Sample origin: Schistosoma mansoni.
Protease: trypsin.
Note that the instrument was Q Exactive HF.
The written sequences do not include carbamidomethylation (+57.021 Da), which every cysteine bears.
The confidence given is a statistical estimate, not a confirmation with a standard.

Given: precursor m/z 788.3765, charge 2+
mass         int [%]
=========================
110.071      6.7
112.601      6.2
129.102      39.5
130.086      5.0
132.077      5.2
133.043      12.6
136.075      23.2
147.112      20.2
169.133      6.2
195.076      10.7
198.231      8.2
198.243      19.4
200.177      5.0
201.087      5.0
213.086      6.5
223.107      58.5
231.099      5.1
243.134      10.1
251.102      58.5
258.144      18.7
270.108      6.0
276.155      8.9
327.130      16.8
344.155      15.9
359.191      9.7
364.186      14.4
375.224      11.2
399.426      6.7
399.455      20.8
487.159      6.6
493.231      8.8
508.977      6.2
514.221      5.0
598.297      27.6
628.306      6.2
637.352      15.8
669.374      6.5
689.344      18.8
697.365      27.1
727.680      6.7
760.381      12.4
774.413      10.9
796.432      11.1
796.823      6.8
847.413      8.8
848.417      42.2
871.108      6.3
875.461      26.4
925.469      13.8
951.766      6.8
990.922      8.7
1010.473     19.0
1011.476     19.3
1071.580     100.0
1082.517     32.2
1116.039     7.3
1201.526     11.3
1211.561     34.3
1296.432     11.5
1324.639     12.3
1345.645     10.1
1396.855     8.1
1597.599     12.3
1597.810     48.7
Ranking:
1) ETGGCPVTHYVVEK, probability 99%
Molecular formula: C68H106N18O23S
Matched intensity: 39%
Marked peaks: imm. H 110.071 | y1-H2O 129.102 | y1-NH3 130.086 | imm. C(cam) 133.043 | imm. Y 136.075 | y1 147.112 | b2-H2O 213.086 | b2 231.099 | y2-H2O 258.144 | b3-H2O 270.108 | y2 276.155 | b4-H2O 327.130 | y3 375.224 | b5-H2O 487.159 | int(PVTHY) 598.297 | y5 637.352 | int(PVTHYV) 697.365 | y6 774.413 | y7 875.461 | y9 1071.580 | b11 1201.526 | y12 1345.645